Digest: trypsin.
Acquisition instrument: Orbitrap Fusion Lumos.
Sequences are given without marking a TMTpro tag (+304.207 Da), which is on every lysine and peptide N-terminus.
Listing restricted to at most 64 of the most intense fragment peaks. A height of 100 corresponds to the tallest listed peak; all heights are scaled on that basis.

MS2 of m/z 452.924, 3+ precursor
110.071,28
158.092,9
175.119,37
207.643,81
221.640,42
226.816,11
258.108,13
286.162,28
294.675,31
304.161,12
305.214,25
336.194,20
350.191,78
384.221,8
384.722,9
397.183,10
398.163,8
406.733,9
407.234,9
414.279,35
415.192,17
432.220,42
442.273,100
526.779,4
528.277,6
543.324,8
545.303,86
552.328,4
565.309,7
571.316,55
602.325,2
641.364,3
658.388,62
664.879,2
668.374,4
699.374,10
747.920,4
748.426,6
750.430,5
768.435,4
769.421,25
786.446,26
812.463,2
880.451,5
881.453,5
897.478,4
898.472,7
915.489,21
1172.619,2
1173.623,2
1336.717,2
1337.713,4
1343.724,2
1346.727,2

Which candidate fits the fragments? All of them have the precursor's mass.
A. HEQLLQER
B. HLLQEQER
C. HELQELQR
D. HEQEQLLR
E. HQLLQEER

Best fit: A

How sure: high, 99%
What each peak is: 442.273: b1+; 545.303: y4+; 350.191: b3++; 658.388: y5+; 571.316: b2+; 432.220: y3+; 221.640: b1++; 175.119: y1+; 414.279: a1+; 110.071: Imm-H; 286.162: b2++; 786.446: y6+; 769.421: y6-NH3+; 305.214: tag ion; 915.489: y7+; 415.192: y3-NH3+; 258.108: internal-EQ; 304.161: y2+; 699.374: b3+; 384.722: y6-H2O++; 158.092: y1-NH3+; 407.234: b4++ iso1; 406.733: b4++; 543.324: a2+; 528.277: y4-NH3+; 768.435: y6-H2O+; 897.478: y7-H2O+; 641.364: y5-NH3+; 812.463: b4+